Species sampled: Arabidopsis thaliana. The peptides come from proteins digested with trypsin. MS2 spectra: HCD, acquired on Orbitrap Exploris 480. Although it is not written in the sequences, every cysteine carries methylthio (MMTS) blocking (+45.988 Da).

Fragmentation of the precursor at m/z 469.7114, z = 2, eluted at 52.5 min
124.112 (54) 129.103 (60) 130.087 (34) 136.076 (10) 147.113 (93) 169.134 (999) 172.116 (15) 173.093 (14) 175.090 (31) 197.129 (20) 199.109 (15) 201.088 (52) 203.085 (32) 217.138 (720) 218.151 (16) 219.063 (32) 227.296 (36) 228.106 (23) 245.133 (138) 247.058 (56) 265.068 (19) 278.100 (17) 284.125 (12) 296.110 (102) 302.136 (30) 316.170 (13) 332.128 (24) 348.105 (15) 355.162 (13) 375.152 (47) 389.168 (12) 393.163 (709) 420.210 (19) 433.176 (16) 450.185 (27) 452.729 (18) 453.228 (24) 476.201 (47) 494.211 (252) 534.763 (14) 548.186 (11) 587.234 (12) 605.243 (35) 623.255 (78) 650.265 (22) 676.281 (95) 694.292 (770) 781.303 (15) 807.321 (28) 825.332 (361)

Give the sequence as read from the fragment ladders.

The neutral mass is 937.408 Da for the 2+ precursor at m/z 469.7114.

Start at 19.018 (water plus a proton) and follow the y series from the C-terminus:
y1 147.113: +128.095 = K
y2 296.110: +148.997 = C(+45.99)
y3 393.163: +97.053 = P
y4 494.211: +101.048 = T
y5 623.255: +129.044 = E
y6 694.292: +71.037 = A
y7 825.332: +131.040 = M
The whole peptide (MH+) lies 113.08 above the last y ion, matching L/I

b ladder, starting at 1.007 for a proton, read from the N-terminus:
b2 245.133: +244.126 = maybe F + P, or L/I + M; order not shown
b3 316.170: +71.037 = A

For the matched peptide, LMAETPCK, the calculated mass is 937.407 Da. Telling L from I takes more than these masses.

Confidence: near certain, 99%
Identified fragments: 129.10 (y1-H2O), 130.09 (y1-NH3), 147.11 (y1), 173.09 (internal AE-CO), 175.09 (internal MA-CO), 199.11 (internal TP), 201.09 (internal AE), 203.09 (internal MA), 217.14 (a2), 219.06 (internal PC-CO), 245.13 (b2), 247.06 (internal PC), 278.10 (y2-H2O), 284.13 (internal AET-H2O), 296.11 (y2), 302.14 (internal AET), 316.17 (b3), 332.13 (internal MAE), 348.11 (internal TPC), 375.15 (y3-H2O), 393.16 (y3), 433.18 (internal MAET), 476.20 (y4-H2O), 494.21 (y4), 605.24 (y5-H2O), 623.26 (y5), 676.28 (y6-H2O), 694.29 (y6), 807.32 (y7-H2O), 825.33 (y7)